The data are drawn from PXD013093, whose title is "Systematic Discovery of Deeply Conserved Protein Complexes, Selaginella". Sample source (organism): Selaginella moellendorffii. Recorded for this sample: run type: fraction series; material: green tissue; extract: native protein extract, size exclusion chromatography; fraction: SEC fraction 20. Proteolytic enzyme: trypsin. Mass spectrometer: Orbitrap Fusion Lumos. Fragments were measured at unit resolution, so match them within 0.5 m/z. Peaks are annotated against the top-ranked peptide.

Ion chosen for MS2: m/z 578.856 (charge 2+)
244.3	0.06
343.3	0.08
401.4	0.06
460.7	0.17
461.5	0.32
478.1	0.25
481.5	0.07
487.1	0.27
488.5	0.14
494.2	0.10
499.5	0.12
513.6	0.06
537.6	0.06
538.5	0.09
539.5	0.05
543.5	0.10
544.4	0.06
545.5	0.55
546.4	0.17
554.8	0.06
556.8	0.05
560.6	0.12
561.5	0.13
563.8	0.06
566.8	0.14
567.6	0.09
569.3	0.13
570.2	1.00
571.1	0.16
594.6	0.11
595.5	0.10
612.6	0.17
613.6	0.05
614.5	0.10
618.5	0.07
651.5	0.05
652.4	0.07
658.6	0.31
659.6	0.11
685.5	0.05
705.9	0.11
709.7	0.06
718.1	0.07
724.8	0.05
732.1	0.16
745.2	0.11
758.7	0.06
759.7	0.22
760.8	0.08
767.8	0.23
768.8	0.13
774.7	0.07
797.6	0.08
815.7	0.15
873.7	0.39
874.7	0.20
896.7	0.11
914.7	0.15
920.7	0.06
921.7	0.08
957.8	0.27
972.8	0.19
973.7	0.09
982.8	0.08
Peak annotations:
570.2 → precursor-18^2+
545.5 → y5
873.7 → y8
658.6 → y6
487.1 → y9^2+
759.7 → y7
874.7 → y8 isotope
972.8 → y9
546.4 → y5 isotope
612.6 → b6
488.5 → y4
499.5 → b5
659.6 → y6 isotope
594.6 → b6-18
973.7 → y9 isotope
760.8 → y7 isotope
982.8 → b10
481.5 → b5-18
401.4 → y3
613.6 → b6 isotope
651.5 → b7-18
Rank 1: LAVNTIGSLIR
Estimated confidence: 99%
Mods: none; Theoretical neutral mass: 1155.6976 Da; Bonds covered: 8 of 10; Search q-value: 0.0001; Order not fixed by the main ion series: L1-A2